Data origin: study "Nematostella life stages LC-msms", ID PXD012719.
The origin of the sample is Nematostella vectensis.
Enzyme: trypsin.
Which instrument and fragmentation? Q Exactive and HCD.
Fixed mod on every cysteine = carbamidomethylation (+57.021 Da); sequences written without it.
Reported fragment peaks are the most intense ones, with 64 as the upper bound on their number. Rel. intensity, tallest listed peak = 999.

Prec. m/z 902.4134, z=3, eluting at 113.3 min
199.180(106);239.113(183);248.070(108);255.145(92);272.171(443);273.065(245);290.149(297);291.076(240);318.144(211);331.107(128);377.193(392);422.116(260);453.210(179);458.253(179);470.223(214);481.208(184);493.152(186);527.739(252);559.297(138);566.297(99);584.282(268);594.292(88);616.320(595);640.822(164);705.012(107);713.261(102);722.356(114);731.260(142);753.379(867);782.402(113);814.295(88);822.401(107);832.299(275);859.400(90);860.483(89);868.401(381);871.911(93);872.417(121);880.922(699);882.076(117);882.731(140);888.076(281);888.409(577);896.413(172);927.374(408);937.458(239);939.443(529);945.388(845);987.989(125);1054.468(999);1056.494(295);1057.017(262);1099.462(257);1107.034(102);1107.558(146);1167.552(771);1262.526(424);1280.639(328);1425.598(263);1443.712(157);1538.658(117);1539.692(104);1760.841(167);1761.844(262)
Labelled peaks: y9 = 1054.468; y6 = 753.379; b8 = 945.388; y10 = 1167.552; y15++ = 880.922; y5 = 616.320; y8 = 939.443; y2 = 272.171; b11 = 1262.526; b8-H2O = 927.374; y6++ = 377.193; y7 = 868.401; y11 = 1280.639; b7 = 832.299; y10++ = 584.282; b12 = 1425.598; y15 isotope = 1761.844; b3 = 422.116; b10 = 1099.462; y9++ = 527.739; b2-H2O = 273.065; b2 = 291.076; y16++ = 937.458; y8++ = 470.223; internal-PGY = 318.144; b4 = 493.152; internal-PGYY = 481.208; internal-TH = 239.113; y3 = 458.253; p-H2O+++ = 896.413; y15 = 1760.841; y11++ = 640.822; y12 = 1443.712; b6 = 731.260; y4 = 559.297; y17++ = 987.989; y15-NH3++ = 872.417; b13 = 1538.658; y12++ = 722.356; y19++ = 1107.034; y15-H2O++ = 871.911; y2-NH3 = 255.145; b7-H2O = 814.295; internal-PGYYL = 594.292
Assignment: [Carbamyl]-SCMATHTLPGYYLLDADHGTWPR, 0.90
Molecular formula: C119H173N33O36S2
Theoretical neutral mass: 2704.2162 Da
Share of listed intensity explained: 79%
Backbone bonds with an ion: 18 of 22
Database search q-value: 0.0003
Observed mass: 2704.218 Da
Residues whose order the peaks leave open: S1-C2, T5-H6, P9-G10, P22-R23